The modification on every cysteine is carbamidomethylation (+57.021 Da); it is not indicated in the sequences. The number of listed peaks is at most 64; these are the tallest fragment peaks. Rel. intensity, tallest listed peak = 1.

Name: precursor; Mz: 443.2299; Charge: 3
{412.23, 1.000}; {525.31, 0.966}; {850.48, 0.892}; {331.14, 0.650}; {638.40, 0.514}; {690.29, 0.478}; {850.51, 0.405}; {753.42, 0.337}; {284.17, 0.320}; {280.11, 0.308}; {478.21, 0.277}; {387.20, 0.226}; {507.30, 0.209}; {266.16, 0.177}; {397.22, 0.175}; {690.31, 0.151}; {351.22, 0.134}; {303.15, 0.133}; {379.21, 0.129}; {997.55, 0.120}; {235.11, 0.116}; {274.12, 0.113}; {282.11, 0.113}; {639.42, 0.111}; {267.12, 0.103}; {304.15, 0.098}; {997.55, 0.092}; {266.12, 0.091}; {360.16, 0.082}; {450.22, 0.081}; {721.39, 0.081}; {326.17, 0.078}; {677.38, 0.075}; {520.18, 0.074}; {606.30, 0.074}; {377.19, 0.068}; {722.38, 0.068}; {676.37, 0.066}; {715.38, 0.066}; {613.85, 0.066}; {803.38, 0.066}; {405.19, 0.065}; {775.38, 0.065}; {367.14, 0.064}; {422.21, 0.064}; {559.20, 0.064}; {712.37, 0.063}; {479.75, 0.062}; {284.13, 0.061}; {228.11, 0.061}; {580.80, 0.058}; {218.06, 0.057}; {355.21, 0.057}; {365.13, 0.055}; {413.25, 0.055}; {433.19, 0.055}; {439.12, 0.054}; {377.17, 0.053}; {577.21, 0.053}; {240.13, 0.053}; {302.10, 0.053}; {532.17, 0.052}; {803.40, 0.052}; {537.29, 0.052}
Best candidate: LGCFPDIIGAHK (prob. 99%)
Modified residues: only the fixed ones | Intensity explained: 59% | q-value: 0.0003 | Protein match: Sorting nexin-9 (Snx9, Q91VH2) | Measured neutral mass: 1326.668 Da | Cleavage: one end was not made by the enzyme | Residues whose order the peaks leave open: L1-C3, H11-K12
Assignments:
266.16 → y_2-H2O
284.17 → y_2
303.15 → a_3
326.17 → internal PDI
331.14 → b_3
355.21 → y_3
379.21 → internal IGAH
412.23 → y_4
478.21 → b_4
520.18 → internal CFPD
525.31 → y_5
638.40 → y_6
690.29 → b_6
753.42 → y_7
775.38 → a_7
803.38 → b_7
850.48 → y_8
997.55 → y_9

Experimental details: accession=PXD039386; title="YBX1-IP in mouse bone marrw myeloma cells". The sample analysed here came from Mus musculus. Cell lysis, YBX1 immunoprecipitation, SDS-PAGE, in-gel reduction (DTT), alkylation (iodoacetamide) and trypsin digestion, peptide extraction with acetonitrile/formic acid; LC-MS/MS on Q Exactive HF. Sample details: material: bone marrow myeloma cells; treatment: immunoprecipitation with anti-YBX1 antibody; extract: YBX1 immunoprecipitate, in-gel trypsin digest. Digestion enzyme: trypsin. Instrument used: Q Exactive HF. Fragmentation used: CID.